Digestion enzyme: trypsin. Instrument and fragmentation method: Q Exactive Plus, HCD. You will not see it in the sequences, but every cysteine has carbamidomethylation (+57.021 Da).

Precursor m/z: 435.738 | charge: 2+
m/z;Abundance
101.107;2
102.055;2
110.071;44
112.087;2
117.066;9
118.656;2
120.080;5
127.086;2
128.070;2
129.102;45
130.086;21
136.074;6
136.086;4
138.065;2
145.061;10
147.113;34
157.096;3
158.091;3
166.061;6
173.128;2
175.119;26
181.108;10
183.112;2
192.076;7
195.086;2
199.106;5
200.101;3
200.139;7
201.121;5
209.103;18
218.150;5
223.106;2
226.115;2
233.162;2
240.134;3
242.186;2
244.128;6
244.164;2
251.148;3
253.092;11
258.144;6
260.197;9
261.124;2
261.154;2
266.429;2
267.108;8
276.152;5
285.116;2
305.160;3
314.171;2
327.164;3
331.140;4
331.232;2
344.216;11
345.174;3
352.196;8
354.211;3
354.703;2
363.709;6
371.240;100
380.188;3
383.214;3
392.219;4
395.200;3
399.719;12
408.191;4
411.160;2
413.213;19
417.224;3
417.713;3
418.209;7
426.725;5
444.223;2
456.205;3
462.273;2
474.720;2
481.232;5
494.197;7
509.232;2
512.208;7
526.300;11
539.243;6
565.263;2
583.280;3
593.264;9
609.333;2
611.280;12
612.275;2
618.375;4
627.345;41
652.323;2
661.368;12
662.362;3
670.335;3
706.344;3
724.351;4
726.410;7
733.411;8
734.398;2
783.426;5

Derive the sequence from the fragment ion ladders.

The 2+ precursor at m/z 435.738 corresponds to a neutral mass of 869.461 Da.

The y ions, taken from the C-terminus, build up from water plus a proton (19.018):
y1 147.113: +128.095 = K
y2 276.152: +129.039 = E
y3 413.213: +137.061 = H
y4 526.300: +113.087 = L/I
y5 627.345: +101.045 = T
y6 726.410: +99.065 = V
y7 783.426: +57.016 = G
Final y -> MH+: 87.04 = S

Reading the b ions from the N-terminus, with a proton (1.007) as the start:
b2 145.061: +144.054 = a gap consistent with G + S
b3 244.128: +99.067 = V
b4 345.174: +101.046 = T
b 724.351: +379.177 = a gap, not read here
The whole peptide (MH+ - H2O) lies 128.11 above the last b ion, matching K

The match is SGVTIHEK (calculated mass 869.461 Da). Note that the steps do not separate L from I.

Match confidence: very strong, 99%
Annotation: {"imm. K": 101.107, "imm. E": 102.055, "imm. H": 110.071, "a2+": 117.066, "y1-H2O+": 129.102, "y1-NH3+": 130.086, "b2+": 145.061, "y1+": 147.113, "b3-H2O+": 226.115, "b3+": 244.128, "y2-H2O+": 258.144, "y2+": 276.152, "y5++": 314.171, "b4-H2O+": 327.164, "b4+": 345.174, "internal-TIH": 352.196, "y6-H2O++": 354.703, "y6++": 363.709, "y7-H2O++": 383.214, "y7++": 392.219, "y3-H2O+": 395.200, "y3+": 413.213, "prec-H2O++": 426.725, "y4+": 526.300, "y5-H2O+": 609.333, "y5+": 627.345, "b7-H2O+": 706.344, "b7+": 724.351, "y6+": 726.410, "y7+": 783.426}